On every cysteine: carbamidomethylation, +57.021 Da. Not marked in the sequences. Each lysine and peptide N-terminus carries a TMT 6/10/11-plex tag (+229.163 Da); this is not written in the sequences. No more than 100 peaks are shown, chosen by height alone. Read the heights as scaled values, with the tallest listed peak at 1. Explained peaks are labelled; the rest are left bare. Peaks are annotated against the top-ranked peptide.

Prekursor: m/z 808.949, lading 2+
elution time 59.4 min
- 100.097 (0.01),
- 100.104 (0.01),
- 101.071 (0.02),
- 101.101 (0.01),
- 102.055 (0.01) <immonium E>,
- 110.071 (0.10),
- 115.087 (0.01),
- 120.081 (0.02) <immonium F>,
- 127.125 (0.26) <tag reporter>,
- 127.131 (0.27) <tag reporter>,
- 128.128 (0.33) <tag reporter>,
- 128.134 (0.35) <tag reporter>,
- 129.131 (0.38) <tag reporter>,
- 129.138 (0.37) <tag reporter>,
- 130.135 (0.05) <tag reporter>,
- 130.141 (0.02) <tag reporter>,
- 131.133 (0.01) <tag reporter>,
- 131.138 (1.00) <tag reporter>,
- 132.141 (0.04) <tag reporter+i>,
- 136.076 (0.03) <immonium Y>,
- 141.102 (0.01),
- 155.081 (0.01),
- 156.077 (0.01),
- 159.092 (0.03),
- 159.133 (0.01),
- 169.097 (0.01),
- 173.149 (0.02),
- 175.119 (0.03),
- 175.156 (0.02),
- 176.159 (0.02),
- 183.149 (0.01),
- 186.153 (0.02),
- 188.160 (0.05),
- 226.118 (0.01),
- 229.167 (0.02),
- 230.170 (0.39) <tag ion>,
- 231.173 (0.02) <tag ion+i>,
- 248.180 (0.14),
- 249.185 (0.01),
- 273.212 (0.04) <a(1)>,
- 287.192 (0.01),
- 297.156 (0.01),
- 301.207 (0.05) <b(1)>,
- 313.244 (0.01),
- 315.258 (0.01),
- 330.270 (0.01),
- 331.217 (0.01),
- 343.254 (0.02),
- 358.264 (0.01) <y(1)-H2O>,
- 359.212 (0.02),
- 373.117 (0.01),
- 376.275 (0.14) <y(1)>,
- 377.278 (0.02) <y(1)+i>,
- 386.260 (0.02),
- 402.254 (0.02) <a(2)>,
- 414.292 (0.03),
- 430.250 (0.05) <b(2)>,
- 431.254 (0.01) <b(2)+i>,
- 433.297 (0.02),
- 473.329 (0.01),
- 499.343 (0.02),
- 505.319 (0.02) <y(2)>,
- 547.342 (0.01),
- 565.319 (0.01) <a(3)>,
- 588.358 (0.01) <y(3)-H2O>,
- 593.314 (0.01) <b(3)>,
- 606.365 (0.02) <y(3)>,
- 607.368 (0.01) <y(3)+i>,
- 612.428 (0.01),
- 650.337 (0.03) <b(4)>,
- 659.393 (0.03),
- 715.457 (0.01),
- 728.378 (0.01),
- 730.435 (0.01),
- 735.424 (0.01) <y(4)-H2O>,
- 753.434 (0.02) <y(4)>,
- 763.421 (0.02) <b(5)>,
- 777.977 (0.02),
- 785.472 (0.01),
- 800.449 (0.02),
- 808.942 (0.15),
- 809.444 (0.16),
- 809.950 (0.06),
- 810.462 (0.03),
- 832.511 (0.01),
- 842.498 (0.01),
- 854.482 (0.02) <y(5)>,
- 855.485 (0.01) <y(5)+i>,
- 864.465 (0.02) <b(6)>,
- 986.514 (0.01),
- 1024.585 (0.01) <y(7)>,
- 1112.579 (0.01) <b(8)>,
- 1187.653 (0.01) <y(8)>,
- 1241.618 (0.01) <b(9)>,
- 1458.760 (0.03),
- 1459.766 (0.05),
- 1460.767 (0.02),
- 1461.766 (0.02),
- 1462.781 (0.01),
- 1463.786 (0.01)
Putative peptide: AEYGLTFTEK (prob. 99%)
PTMs: only the fixed ones
Calculated monoisotopic mass: 1615.8863 Da
Explained intensity: 74%
Cleavages seen: 9 of 9
Species: Oreochromis niloticus
Neutral mass: 1615.883 Da
Peptide ends: one end was not made by the enzyme

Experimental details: Species: Oreochromis niloticus niloticus. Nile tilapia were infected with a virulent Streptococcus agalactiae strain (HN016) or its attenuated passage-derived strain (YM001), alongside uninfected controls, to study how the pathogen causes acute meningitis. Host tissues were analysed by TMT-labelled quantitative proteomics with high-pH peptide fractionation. Conditions of this sample: fraction: 10. The protein sample was treated with trypsin for digestion. Acquisition details: instrument Q Exactive, fragmentation HCD.